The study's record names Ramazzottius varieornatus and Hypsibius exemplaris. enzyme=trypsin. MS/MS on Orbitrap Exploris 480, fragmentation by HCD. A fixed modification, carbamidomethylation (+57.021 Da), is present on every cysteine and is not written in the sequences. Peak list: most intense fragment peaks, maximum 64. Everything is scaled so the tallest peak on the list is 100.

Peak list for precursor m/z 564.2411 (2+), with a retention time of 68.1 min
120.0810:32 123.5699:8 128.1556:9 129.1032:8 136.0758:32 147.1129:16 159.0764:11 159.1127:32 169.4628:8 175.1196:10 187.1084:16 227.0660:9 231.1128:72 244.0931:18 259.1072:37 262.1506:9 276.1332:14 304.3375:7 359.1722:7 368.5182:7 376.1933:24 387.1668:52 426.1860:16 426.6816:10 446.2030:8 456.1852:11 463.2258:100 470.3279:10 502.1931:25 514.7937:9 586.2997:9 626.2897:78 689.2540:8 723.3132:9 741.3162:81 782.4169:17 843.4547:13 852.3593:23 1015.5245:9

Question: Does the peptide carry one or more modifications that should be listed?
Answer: Yes. To report: cyclisation to pyroglutamate on the N-terminus.

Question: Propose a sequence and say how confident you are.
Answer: (pyro)-QFQDYSNSR, probability 99%

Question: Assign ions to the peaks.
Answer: [(120.0810, "imm F"), (136.0758, "imm Y"), (175.1196, "y1"), (231.1128, "a2"), (244.0931, "QD internal"), (259.1072, "b2"), (262.1506, "y2"), (276.1332, "FQ internal"), (359.1722, "a3"), (376.1933, "y3"), (387.1668, "b3"), (426.1860, "y7-H2O 2+"), (426.6816, "y7-NH3 2+"), (446.2030, "y4-NH3"), (463.2258, "y4"), (502.1931, "b4"), (626.2897, "y5"), (741.3162, "y6")]

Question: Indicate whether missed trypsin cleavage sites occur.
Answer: None were missed.